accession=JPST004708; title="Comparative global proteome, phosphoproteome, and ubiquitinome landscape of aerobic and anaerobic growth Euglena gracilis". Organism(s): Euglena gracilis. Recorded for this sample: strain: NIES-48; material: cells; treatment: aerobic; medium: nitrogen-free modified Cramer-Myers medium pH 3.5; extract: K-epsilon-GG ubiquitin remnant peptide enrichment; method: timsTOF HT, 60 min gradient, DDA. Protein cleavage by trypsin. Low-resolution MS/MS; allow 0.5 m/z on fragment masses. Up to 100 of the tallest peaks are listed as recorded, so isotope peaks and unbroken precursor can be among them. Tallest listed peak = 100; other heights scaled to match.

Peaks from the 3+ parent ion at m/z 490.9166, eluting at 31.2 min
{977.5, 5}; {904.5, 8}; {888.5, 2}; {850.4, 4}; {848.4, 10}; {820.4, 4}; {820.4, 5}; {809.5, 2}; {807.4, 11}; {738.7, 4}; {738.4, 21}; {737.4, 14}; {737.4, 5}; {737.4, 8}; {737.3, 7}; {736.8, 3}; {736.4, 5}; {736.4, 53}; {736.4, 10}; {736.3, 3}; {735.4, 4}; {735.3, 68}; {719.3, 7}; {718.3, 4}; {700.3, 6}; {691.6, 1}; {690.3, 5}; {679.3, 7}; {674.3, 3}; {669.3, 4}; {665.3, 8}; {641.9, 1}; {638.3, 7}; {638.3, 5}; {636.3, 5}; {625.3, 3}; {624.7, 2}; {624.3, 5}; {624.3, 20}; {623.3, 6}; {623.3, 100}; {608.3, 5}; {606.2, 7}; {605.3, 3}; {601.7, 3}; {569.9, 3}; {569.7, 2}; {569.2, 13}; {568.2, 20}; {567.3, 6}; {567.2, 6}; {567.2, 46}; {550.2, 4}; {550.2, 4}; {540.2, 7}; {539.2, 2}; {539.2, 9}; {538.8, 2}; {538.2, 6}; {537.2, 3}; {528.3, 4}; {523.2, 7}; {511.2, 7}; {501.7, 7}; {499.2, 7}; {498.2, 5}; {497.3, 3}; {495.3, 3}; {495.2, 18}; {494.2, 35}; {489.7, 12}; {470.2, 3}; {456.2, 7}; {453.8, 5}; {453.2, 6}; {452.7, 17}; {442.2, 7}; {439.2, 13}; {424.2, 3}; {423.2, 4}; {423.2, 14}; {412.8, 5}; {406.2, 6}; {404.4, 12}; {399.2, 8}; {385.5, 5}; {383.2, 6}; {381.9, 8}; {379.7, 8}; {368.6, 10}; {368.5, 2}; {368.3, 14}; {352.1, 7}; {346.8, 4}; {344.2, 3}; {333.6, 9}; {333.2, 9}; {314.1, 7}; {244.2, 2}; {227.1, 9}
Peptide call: PHFGQPAIEAFTR
Probability: 0.99
Other candidates: nothing close
Chemical formula: C68H99N19O18
Calculated monoisotopic mass: 1469.7415 Da
Precursor error: -9.2 ppm
Intensity explained: 41%
Bond coverage: 7 of 12
Observed mass: 1469.728 Da
Termini: one end was not made by the enzyme
Order not fixed by the main ion series: P1-G4, F11-R13
Peak labels: 623.3 y(5), 735.3 b(7), 567.2 b(5), 494.2 y(4), 452.7 y(8)^2, 368.3 b(7)^2, 423.2 y(3), 439.2 b(4), 404.4 y(7)^2, 807.4 y(7), 848.4 b(8), 539.2 a(5), 333.2 b(6)^2, 904.5 y(8), 977.5 b(9), 736.4 y(6), 550.2 b(5)-17, 605.3 y(5)-18